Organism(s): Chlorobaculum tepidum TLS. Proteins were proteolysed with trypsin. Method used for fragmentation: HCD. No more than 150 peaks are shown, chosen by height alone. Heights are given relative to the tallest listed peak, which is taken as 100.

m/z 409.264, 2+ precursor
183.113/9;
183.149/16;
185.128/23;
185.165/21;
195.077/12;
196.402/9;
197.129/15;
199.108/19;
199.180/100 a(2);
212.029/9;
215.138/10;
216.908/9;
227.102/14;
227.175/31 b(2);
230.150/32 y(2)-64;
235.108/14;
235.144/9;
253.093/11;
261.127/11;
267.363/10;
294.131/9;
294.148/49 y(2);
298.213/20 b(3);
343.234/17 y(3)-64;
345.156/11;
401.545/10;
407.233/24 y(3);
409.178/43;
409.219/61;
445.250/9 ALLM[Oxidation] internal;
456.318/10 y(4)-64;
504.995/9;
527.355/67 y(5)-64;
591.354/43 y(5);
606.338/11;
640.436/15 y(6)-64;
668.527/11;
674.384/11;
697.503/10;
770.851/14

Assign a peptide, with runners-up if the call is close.
LLALLM[Oxidation]K (high, 95%)

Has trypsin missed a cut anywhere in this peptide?
Missed cleavages: none.